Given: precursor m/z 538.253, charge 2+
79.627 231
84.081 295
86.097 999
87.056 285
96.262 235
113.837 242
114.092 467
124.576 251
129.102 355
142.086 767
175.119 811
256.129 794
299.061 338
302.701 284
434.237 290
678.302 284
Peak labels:
- immonium N, 87.06
- a1, 114.09
- b1, 142.09
- y1, 175.12
- b2, 256.13
- y4, 434.24
- y6, 678.30
Top hit: (+42.01)-VNAADETSAR (prob. 98%)
PTMs: acetylation on the N-terminus
Elemental formula: C42H70N14O19
Calculated mass: 1074.4942 Da
Intensity explained: 53%
Residues whose order the peaks leave open: D5-E6, T7-A9

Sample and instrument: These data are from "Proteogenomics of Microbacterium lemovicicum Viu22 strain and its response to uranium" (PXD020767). The sample was sourced from Microbacterium sp. LEw-1055. Sample conditions: strain: Viu22. Digestion protease: trypsin. Instrument of acquisition: Q Exactive HF.